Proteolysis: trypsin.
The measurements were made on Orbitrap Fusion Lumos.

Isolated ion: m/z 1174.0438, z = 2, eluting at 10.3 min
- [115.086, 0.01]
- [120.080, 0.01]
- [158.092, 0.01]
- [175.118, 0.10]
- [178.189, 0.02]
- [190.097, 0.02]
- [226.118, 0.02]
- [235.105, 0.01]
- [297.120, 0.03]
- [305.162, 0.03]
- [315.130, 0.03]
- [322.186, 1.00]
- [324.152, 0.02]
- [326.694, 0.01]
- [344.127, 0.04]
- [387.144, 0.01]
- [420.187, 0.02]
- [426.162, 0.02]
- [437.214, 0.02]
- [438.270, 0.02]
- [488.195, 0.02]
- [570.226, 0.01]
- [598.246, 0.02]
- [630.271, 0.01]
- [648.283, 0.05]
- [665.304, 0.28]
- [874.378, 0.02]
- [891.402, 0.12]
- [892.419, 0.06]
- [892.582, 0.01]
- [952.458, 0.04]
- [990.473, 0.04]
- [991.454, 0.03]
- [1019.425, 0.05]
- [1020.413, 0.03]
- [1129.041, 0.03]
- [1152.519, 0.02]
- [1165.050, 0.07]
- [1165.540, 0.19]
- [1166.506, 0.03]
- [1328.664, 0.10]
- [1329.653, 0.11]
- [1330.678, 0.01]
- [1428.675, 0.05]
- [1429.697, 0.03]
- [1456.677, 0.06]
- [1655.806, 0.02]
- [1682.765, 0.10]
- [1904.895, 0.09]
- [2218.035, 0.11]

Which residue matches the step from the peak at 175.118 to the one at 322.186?
The separation is 147.068, consistent with phenylalanine (F) at residue mass 147.068.

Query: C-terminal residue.
R (arginine).

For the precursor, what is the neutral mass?
First m/z − 1.00728, then × 2: 2346.073 Da.

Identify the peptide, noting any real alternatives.
EGQEATC[Carbamidomethyl]SRPQIVPEPMDFR
Probability: 99%

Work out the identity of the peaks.
120.080 (immonium F); 158.092 (y1-NH3); 175.118 (y1); 226.118 (internal PQ); 297.120 (b3-H2O); 305.162 (y2-NH3); 315.130 (b3); 322.186 (y2); 324.152 (internal PEP); 344.127 (internal PMD); 420.187 (y3-NH3); 426.162 (b4-H2O); 437.214 (y3); 438.270 (internal PQIV); 598.246 (b6-H2O); 648.283 (y5-NH3); 665.304 (y5); 874.378 (y7-NH3); 891.402 (y7); 952.458 (y16 2+); 990.473 (y8); 1019.425 (b9); 1165.050 (precursor-H2O 2+); 1165.540 (precursor-NH3 2+); 1328.664 (y11); 1456.677 (b13); 1682.765 (b15); 2218.035 (y19)

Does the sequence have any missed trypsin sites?
Missed cleavages: none.

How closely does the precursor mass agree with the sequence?
m/z (calc) = 1174.0439; error = -0.1 ppm.

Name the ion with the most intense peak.
m/z 322.186 represents y2, namely the last 2 residues (FR), charge 1+.

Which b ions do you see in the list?
b3, b9, b13 and b15.